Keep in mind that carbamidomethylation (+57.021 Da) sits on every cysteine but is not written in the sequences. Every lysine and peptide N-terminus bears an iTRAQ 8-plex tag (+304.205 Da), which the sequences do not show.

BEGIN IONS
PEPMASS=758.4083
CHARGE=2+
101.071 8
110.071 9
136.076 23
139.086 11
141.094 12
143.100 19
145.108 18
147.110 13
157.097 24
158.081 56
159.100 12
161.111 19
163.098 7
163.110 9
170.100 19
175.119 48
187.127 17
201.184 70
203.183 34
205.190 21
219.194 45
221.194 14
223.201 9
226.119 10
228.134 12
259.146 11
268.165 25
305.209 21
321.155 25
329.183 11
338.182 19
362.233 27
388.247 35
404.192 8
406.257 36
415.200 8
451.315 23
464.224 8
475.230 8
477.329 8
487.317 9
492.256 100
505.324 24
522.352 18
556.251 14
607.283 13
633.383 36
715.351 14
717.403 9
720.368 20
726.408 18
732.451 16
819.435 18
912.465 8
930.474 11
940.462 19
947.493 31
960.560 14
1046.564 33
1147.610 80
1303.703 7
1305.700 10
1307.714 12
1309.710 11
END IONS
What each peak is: 175.119 [y1]; 338.182 [y2]; 556.251 [y4]; 406.257 [b1]; 505.324 [b2]; 633.383 [b3]; 732.451 [b4]; 960.560 [b6]; 321.155 [y2-NH3]; 492.256 [y4-CH4SO]; 607.283 [y5-CH4SO]; 819.435 [y7-CH4SO]; 947.493 [y8-CH4SO]; 487.317 [b2-H2O]; 477.329 [a2]; 726.408 [precursor-CH4SO 2+]; 101.071 [Q immonium]; 136.076 [Y immonium]; 305.209 [tag ion]
Ranking:
#1 TVQVLDAM(ox)YR [confident]
Mods: oxidation on M8
Molecular formula: C59[13C]7H110N17[15N]O20S
Mass error: -3.2 ppm
Intensity explained: 36%
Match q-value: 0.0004
From protein: Gfo/Idh/MocA-like oxidoreductase C-terminal domain-containing protein (PTTT1_LOCUS42961, A0A8J9X5U2)
Protein positions: 182-191
Organism: Phaeodactylum tricornutum
Stretches of unproven order: L5-D6, A7-M8

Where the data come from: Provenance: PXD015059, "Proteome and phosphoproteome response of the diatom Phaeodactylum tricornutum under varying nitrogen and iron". The sample material stems from Phaeodactylum tricornutum. The protease used was trypsin. Instrument used: LTQ Orbitrap Velos.